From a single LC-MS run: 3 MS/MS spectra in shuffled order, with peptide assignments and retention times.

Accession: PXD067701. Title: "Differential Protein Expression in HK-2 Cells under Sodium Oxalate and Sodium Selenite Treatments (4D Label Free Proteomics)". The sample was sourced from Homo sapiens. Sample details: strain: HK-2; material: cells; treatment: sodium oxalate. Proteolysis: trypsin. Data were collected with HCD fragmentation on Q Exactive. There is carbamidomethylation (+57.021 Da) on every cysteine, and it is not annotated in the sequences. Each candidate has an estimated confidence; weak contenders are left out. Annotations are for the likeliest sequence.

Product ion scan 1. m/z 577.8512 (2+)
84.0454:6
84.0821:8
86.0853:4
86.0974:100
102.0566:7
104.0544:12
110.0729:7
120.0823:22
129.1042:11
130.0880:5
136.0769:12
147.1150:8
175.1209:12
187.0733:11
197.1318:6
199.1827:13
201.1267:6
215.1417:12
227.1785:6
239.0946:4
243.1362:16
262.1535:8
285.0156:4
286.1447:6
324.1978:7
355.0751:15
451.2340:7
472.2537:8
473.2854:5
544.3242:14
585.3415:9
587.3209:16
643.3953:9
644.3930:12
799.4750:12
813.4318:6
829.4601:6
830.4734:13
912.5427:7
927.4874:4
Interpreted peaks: 84.0454 (Imm-E-H2O) | 86.0974 (Imm-L/I) | 102.0566 (Imm-E) | 175.1209 (y1) | 215.1417 (a2) | 243.1362 (b2) | 472.2537 (y4) | 585.3415 (y5) | 799.4750 (y7)
Sequence: LEITLLAPER [0.99]
Elution time: 77.6 minutes

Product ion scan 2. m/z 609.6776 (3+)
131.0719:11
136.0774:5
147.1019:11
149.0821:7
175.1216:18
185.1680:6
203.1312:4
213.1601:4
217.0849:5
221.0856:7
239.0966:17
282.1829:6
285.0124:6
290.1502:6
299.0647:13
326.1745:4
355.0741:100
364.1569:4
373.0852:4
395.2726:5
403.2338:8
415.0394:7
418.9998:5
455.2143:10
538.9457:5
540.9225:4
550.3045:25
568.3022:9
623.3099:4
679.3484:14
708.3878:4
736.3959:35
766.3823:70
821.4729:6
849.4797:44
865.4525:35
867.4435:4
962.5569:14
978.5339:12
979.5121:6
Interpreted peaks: 175.1216 (y1) | 185.1680 (int LV-CO) | 213.1601 (int LV) | 217.0849 (int SE) | 282.1829 (int PAI) | 290.1502 (y2) | 326.1745 (int PLD) | 364.1569 (int SEF) | 395.2726 (int PAIL) | 403.2338 (y3) | 550.3045 (y4) | 568.3022 (b5) | 623.3099 (int PLDEPA) | 679.3484 (y5) | 736.3959 (b7) | 766.3823 (y6) | 849.4797 (b8) | 865.4525 (y7) | 962.5569 (b9) | 978.5339 (y8)
Sequence: LPLDEPAILVSEFLDR [0.99]
Elution time: 144.5 minutes

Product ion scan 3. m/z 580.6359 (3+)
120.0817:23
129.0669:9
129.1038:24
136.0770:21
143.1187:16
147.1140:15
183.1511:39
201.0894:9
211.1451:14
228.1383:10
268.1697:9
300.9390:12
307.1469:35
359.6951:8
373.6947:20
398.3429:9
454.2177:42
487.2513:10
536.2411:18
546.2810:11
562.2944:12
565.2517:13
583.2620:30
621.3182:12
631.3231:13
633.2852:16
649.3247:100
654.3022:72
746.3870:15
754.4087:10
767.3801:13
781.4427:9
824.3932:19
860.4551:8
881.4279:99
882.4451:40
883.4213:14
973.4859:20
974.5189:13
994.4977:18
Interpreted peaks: 120.0817 (Imm-F) | 129.1038 (y1-H2O) | 136.0770 (Imm-Y) | 147.1140 (y1) | 183.1511 (int LP-CO) | 201.0894 (int AE) | 211.1451 (int LP) | 228.1383 (int IGG) | 268.1697 (int PIG) | 307.1469 (y2) | 373.6947 (b6++) | 454.2177 (y3) | 487.2513 (b9++) | 536.2411 (b4) | 546.2810 (y10++) | 565.2517 (y4-H2O) | 583.2620 (y4) | 631.3231 (b5-H2O) | 649.3247 (b5) | 654.3022 (y5) | 746.3870 (b6) | 767.3801 (y6) | 824.3932 (y7) | 881.4279 (y8) | 973.4859 (b9) | 994.4977 (y9)
Sequence: DKEYLPIGGLAEFCK [0.99]
Elution time: 85.4 minutes